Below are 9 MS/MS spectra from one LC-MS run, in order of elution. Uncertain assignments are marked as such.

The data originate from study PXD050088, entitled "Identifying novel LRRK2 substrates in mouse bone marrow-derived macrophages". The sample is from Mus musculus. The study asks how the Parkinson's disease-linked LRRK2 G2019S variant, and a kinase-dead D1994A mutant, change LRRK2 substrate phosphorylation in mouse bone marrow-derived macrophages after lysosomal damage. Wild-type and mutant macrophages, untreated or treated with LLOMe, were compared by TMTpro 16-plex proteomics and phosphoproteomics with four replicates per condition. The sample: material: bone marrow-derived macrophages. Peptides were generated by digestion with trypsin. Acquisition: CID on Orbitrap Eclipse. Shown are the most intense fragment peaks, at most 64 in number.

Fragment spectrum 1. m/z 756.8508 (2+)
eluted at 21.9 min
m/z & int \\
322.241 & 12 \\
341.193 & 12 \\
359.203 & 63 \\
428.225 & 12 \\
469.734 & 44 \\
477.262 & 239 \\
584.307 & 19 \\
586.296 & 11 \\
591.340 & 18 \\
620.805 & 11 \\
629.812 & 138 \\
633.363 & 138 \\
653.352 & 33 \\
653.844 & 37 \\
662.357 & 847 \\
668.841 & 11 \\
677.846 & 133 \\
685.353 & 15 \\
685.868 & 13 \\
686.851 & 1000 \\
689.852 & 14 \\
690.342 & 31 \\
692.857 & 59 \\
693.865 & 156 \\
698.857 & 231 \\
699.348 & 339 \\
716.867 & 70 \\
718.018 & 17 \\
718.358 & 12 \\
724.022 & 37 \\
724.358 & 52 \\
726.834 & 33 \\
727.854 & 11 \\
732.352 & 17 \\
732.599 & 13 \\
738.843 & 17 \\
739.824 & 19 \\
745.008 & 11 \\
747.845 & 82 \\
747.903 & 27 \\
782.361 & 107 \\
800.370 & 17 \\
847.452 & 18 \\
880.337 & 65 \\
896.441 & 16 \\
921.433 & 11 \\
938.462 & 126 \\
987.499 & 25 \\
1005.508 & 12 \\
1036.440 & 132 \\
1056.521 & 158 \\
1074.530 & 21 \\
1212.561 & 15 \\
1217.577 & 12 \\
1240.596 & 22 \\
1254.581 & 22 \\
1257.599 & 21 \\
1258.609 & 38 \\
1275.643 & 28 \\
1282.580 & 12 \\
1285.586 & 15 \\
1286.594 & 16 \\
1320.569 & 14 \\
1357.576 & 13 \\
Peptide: (tmtpro)-GDRPPC(cam)S(ph)PSR
Probability: 0.75
Competing matches: (tmtpro)-GDRPPC(cam)SPS(ph)R (confidence 0.20)
Neutral mass: 1511.687 Da
Ion assignments (best match): y3-18 at 341.193; y3 at 359.203; y4-98 at 428.225; y8-98^2 at 469.734; b2 at 477.262; b9-98^2 at 620.805; b3 at 633.363; prec-18^2 at 747.845; y7-98 at 782.361; y7 at 880.337; y8-98 at 938.462; b6 at 987.499; y8 at 1036.440; b7-98 at 1056.521; b9-98 at 1240.596; b9-18 at 1320.569

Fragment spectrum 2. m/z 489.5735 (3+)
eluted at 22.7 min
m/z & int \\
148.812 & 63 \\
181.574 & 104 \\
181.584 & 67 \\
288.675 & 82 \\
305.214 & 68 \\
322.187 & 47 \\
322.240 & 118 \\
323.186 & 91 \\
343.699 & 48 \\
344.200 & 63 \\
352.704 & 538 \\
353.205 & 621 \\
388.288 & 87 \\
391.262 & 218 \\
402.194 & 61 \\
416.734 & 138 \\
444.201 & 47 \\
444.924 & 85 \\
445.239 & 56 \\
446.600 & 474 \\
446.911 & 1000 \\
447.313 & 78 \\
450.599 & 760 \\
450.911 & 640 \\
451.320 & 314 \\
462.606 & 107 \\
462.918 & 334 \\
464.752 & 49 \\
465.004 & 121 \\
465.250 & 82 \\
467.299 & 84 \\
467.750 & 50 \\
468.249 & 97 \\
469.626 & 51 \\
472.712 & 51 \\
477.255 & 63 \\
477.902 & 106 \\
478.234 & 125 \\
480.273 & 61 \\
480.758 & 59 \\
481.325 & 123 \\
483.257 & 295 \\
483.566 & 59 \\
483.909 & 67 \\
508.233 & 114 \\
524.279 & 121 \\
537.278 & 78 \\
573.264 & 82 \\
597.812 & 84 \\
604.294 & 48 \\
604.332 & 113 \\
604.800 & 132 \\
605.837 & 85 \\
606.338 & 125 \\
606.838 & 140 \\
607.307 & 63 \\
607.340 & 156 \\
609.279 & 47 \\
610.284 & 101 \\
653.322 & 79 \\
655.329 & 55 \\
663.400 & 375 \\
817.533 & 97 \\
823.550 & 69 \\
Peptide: (tmtpro)-RSQSS(ph)SQFR
Probability: 0.75
Competing matches: (tmtpro)-RSQS(ph)SSQFR (confidence 0.10)
Neutral mass: 1465.699 Da
Ion assignments (best match): cleaved tag at 305.214; y2 at 322.187; b5-98^2 at 416.734; prec-18^3 at 483.566; b7-98^2 at 524.279; y4 at 537.278; b7^2 at 573.264; b8-98^2 at 597.812

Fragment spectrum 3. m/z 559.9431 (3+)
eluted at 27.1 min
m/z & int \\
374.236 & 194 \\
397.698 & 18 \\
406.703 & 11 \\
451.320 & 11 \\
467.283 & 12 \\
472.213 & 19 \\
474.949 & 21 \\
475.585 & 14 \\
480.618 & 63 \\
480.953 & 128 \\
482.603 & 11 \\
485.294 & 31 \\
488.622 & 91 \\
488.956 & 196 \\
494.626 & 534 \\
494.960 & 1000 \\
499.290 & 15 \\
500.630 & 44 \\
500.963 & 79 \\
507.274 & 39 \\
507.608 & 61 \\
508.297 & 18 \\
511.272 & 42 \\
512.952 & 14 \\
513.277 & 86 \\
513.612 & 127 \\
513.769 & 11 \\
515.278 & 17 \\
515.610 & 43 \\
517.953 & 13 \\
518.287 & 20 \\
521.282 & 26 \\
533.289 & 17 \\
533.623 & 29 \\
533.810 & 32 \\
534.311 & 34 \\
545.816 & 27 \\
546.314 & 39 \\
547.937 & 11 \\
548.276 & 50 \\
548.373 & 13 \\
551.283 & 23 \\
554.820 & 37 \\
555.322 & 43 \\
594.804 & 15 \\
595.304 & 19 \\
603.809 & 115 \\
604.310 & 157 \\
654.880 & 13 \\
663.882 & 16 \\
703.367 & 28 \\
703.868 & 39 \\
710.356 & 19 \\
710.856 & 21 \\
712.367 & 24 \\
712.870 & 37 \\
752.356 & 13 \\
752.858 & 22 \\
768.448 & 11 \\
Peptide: (tmtpro)-S(ph)PSRTLS(ph)PGRR
Probability: 0.85
Competing matches: something else (confidence 0.15)
Error: -0.6 ppm
Share of listed intensity explained: 17%
Neutral mass: 1676.807 Da
Order taken from the database: P2-R4, T5-L6, P8-R10
Ion assignments: b4-18^2 at 397.698; b4^2 at 406.703; y4-18 at 467.283; b1 at 472.213; y4 at 485.294; b6^2 at 513.769; b7-98^2 at 548.276; y10-98^2 at 554.820; y10-98^2 M+1 at 555.322; y10-18^2 at 594.804; y10-18^2 M+1 at 595.304; y10^2 at 603.809; y10^2 M+1 at 604.310; b10-98^2 at 703.367; b10-98^2 M+1 at 703.868; b10^2 at 752.356; b10^2 M+1 at 752.858; y7-98 at 768.448

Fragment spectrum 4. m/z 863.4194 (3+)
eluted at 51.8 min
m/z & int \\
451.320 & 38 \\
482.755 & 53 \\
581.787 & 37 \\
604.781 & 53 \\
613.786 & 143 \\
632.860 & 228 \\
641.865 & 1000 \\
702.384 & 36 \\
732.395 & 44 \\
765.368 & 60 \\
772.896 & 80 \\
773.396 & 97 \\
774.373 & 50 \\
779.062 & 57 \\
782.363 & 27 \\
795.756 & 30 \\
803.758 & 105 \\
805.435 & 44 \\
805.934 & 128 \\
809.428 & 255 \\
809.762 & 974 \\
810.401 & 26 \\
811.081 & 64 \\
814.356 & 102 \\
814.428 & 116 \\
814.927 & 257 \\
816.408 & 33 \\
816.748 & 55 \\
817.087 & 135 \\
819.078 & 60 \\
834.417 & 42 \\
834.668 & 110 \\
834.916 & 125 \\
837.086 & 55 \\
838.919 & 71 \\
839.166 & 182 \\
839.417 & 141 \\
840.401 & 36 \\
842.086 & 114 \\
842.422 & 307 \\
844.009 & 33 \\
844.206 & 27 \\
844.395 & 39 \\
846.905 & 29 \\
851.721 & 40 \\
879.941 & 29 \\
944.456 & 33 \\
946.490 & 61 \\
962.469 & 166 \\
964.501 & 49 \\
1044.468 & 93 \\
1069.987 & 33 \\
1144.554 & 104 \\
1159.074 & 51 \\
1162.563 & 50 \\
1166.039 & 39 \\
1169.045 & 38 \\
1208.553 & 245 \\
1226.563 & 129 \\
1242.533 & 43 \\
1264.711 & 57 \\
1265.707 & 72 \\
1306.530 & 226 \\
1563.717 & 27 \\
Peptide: (tmtpro)-SRS(ph)DVDM(ox)DPGSATAVLGPTRR
Probability: 0.45
Competing matches: (tmtpro)-S(ph)RSDVDM(ox)DPGSATAVLGPTRR (confidence 0.15); something else (confidence 0.40)
Neutral mass: 2587.236 Da
Ion assignments (best match): b8-98^2 at 604.781; y13-18^2 at 632.860; y13^2 at 641.865; b4-98 at 732.395; y15^2 at 772.896; y15^2 M+1 at 773.396; prec-64^3 at 842.086; prec-64^3 M+1 at 842.422; y17^2 at 879.941; b6-98 at 946.490; b6 at 1044.468; b18-18^2 at 1069.987; b8-98 at 1208.553; b8-64 at 1242.533; y13-18 at 1264.711; y13-18 M+1 at 1265.707; b8 at 1306.530

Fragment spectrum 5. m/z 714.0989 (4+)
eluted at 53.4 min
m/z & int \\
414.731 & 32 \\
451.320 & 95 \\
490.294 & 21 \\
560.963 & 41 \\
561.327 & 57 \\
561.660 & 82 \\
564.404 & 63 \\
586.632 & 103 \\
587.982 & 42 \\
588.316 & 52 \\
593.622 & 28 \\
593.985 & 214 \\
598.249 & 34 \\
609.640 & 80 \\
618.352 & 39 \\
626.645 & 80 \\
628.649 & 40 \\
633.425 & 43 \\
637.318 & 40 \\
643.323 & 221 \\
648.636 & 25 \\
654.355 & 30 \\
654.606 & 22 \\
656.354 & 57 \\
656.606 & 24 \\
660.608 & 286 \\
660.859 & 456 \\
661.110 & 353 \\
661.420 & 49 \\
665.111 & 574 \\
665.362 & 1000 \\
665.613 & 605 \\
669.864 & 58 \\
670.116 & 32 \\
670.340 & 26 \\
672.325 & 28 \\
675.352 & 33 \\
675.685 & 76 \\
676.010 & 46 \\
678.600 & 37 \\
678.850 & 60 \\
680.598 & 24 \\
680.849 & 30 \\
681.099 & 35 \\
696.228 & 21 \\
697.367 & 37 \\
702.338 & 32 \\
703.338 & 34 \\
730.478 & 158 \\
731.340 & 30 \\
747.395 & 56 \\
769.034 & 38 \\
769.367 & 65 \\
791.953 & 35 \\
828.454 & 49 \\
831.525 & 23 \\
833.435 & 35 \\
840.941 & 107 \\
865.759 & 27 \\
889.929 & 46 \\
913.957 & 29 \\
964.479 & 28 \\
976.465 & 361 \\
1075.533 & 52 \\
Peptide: (tmtpro)-ANQEGGDVPGTRRDS(ph)TPS(ph)LK(tmtpro)
Probability: 0.60
Competing matches: (tmtpro)-ANQEGGDVPGT(ph)RRDSTPS(ph)LK(tmtpro) (confidence 0.30); (tmtpro)-ANQEGGDVPGTRRDST(ph)PS(ph)LK(tmtpro) (confidence 0.05)
Neutral mass: 2852.366 Da
Ion assignments (best match): y4^2 at 414.731; y1 at 451.320; b2 at 490.294; y2 at 564.404; b14^3 at 586.632; y12^3 at 593.622; b3 at 618.352; y13^3 at 626.645; y3-98 at 633.425; y4-98 at 730.478; b4 at 747.395; y4 at 828.454; y5-98 at 831.525; y12-98^2 at 840.941; y12^2 at 889.929; b15-98^2 at 913.957; b16-98^2 at 964.479; b7 at 976.465; b8 at 1075.533

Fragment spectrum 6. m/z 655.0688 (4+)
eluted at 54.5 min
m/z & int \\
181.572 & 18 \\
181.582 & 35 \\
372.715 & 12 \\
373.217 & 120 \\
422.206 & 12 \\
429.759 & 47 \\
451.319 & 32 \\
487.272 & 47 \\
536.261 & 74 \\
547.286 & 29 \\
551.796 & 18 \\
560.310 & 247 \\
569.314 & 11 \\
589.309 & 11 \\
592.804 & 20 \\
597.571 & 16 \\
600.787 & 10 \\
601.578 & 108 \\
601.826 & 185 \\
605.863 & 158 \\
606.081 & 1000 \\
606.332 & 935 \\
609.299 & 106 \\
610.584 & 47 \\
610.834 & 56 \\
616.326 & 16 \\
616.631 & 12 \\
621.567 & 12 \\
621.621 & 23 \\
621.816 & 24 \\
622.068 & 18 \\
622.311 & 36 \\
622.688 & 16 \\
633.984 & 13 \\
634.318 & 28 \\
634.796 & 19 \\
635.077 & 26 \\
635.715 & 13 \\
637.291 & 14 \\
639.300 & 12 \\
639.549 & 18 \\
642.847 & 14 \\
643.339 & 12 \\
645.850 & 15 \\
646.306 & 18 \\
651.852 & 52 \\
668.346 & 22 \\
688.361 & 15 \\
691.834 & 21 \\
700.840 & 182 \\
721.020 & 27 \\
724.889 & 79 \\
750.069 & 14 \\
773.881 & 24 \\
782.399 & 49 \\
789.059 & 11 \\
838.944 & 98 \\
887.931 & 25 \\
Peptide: (tmtpro)-RS(ph)NTLDITDGRINHGGS(ph)LAR
Probability: 0.55
Competing matches: (tmtpro)-RSNT(ph)LDITDGRINHGGS(ph)LAR (confidence 0.30); something else (confidence 0.15)
Neutral mass: 2616.246 Da
Ion assignments (best match): b4-98^2 at 373.217; b4^2 at 422.206; b5-98^2 at 429.759; b6-98^2 at 487.272; b6^2 at 536.261; y11-98^2 at 560.310; b7^2 at 592.804; y11-17^2 at 600.787; y11^2 at 609.299; b8-18^2 at 634.318; b9-98^2 at 651.852; y13-98^2 at 668.346; b9-18^2 at 691.834; b9^2 at 700.840; y14-98^2 at 724.889; y14^2 at 773.881; y15-98^2 at 782.399; y16-98^2 at 838.944; y16^2 at 887.931

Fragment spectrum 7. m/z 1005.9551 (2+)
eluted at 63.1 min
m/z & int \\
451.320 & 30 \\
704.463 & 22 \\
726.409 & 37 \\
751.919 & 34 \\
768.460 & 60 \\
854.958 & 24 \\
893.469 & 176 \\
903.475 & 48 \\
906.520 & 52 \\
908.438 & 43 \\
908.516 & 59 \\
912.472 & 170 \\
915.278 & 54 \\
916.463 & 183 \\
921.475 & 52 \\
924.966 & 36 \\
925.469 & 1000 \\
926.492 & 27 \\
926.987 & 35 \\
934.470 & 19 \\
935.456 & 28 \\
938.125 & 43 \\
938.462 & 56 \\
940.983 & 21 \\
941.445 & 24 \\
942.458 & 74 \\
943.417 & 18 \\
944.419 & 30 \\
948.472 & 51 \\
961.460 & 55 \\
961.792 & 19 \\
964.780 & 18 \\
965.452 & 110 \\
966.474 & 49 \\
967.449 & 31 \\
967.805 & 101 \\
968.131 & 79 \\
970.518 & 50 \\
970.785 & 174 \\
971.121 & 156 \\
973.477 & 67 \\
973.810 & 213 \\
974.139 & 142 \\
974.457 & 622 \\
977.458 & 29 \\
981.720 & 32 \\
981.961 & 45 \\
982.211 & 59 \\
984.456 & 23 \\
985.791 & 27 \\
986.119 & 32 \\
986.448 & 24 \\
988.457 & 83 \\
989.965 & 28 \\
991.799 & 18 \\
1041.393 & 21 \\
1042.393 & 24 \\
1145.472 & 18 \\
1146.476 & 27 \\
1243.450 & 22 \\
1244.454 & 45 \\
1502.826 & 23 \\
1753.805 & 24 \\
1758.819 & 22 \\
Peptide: (tmtpro)-SGYM(ox)S(ph)DSDLM(ox)GK(tmtpro)
Probability: 0.65
Competing matches: (tmtpro)-S(ph)GYM(ox)SDSDLM(ox)GK(tmtpro) (confidence 0.20)
Neutral mass: 2009.896 Da
Ion assignments (best match): y1 at 451.320; y4-64 at 704.463; y4 at 768.460; y6-64 at 906.520; b6-98 at 943.417; y6 at 970.518; b6 at 1041.393; b6 M+1 at 1042.393; b8-98 at 1145.472; b8 at 1243.450

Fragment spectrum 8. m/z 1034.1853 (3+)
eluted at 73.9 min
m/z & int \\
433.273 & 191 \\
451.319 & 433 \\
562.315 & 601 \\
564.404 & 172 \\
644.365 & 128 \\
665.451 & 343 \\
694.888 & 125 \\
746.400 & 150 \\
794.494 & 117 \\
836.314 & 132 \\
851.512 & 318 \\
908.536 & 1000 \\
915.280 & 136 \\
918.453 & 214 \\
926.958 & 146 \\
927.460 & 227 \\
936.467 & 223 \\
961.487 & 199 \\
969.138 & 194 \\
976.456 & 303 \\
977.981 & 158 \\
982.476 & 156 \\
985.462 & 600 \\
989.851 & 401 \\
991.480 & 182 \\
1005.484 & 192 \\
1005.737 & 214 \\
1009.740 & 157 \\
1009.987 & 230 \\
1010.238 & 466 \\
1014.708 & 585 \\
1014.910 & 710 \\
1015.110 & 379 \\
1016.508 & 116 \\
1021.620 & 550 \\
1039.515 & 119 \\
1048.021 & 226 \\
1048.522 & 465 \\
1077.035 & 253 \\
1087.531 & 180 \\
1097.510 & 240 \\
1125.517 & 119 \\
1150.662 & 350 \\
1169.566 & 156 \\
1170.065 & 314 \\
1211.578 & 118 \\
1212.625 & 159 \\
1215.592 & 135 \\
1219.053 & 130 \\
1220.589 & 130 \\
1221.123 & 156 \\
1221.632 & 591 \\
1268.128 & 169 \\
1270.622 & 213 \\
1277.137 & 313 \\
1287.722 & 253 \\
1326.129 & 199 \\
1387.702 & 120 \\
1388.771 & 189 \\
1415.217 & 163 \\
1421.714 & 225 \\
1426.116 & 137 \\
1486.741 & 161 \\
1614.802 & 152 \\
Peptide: (tmtpro)-QEPSSQGS(ph)QSALQTHELGGETLK(tmtpro)
Probability: 0.55
Competing matches: (tmtpro)-QEPSS(ph)QGSQSALQTHELGGETLK(tmtpro) (confidence 0.25); (tmtpro)-QEPSSQGSQS(ph)ALQTHELGGETLK(tmtpro) (confidence 0.20)
Neutral mass: 3099.534 Da
Ion assignments (best match): b1 at 433.273; y1 at 451.319; b2 at 562.315; y2 at 564.404; y9^2 at 644.365; y3 at 665.451; y10^2 at 694.888; b4 at 746.400; y4 at 794.494; y5 at 851.512; y6 at 908.536; b15-98^2 at 926.958; b15-98^2 M+1 at 927.460; b6 at 961.487; b16-98^2 at 991.480; y7 at 1021.620; b17-98^2 at 1048.021; b17-98^2 M+1 at 1048.522; b8-98 at 1087.531; b18^2 at 1125.517; y8 at 1150.662; b20-98^2 at 1169.566; b20-98^2 M+1 at 1170.065; b9-98 at 1215.592; y21-98^2 at 1221.123; y9 at 1287.722; y22-17^2 at 1326.129; y10 at 1388.771; b12-98 at 1486.741; b13-98 at 1614.802

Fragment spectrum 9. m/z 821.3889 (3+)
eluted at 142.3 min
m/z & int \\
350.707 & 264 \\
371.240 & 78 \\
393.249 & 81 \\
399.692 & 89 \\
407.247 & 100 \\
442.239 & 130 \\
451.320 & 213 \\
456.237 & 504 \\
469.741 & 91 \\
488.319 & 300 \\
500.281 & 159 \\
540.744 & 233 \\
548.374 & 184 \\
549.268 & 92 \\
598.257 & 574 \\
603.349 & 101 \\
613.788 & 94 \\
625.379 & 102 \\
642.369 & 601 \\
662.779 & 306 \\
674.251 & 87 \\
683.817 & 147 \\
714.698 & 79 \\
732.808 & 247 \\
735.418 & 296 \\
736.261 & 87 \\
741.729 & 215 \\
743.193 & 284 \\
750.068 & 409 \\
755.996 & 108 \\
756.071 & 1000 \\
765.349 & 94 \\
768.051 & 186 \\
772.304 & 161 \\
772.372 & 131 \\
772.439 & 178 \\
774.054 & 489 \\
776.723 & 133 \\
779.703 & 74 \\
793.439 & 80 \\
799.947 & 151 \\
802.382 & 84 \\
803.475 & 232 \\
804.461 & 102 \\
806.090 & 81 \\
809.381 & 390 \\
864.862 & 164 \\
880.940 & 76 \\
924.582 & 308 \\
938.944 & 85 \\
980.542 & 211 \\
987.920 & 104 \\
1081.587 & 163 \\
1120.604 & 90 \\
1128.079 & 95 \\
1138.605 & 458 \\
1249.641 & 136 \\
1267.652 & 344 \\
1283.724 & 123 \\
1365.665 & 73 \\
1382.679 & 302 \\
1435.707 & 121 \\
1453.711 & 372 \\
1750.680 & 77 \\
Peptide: (tmtpro)-RTS(ph)S(ph)IADEGTYTLDSILR
Probability: 0.65
Competing matches: (tmtpro)-RT(ph)SS(ph)IADEGTYTLDSILR (confidence 0.15); (tmtpro)-RT(ph)S(ph)SIADEGTYTLDSILR (confidence 0.15)
Neutral mass: 2461.145 Da
Ion assignments (best match): b4-98^2 at 399.692; b5-98^2 at 456.237; y4 at 488.319; b6^2 at 540.744; b7-98^2 at 549.268; b7^2 at 598.257; y5 at 603.349; b8-98^2 at 613.788; b8^2 at 662.779; b10-18^2 at 732.808; b12-18^2 at 864.862; b14-98^2 at 938.944; y8 at 980.542; b14^2 at 987.920; y9 at 1081.587; y10-18 at 1120.604; y10 at 1138.605; y11-18 at 1249.641; y11 at 1267.652; y12-17 at 1365.665; y12 at 1382.679; y13-18 at 1435.707; y13 at 1453.711